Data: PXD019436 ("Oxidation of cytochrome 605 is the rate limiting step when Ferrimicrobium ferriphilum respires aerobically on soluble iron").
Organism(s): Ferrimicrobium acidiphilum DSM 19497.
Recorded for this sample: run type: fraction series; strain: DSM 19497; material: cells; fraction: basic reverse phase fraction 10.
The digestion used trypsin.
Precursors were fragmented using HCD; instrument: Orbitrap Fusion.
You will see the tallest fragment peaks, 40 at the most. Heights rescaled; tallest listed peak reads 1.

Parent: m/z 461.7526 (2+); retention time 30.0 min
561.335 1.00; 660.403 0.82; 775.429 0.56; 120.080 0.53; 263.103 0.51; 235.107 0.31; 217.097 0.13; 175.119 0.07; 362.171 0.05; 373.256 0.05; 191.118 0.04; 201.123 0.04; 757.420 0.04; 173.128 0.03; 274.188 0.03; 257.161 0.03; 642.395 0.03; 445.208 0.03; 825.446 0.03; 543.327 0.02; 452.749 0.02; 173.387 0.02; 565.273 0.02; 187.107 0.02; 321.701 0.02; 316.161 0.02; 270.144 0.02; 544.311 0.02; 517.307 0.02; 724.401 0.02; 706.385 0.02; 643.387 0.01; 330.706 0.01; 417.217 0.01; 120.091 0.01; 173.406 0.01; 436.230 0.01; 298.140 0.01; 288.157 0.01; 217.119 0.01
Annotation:
y1 +R: 175.119
y2 +V: 274.188
y3 +V: 373.256
y5 +TS: 561.335
y6 +V: 660.403
y6(2+): 330.706
y7 +D: 775.429
b2 +FD: 263.103
b3 +V: 362.171
y2-NH3: 257.161
y5-H2O: 543.327
y5-NH3: 544.311
y6-H2O: 642.395
y6-H2O(2+): 321.701
y7-H2O: 757.420
b4-H2O: 445.208
a2: 235.107
precursor-H2O(2+): 452.749
internal-VT-CO: 173.128
internal-SV: 187.107
internal-VT: 201.123
internal-VTS-H2O: 270.144
internal-VTS: 288.157
immonium F: 120.080
Candidate: FDVTSVVR 99%
Modifications: none; Formula: C41H67N11O13; Share of listed intensity explained: 92%; Bonds covered: 6 of 7; Source protein: Uncharacterized protein (FEAC_02790, A0A0D8FYV0); Protein's organism: Ferrimicrobium acidiphilum; Measured neutral mass: 921.491 Da; Order not shown by the fragments: T4-S5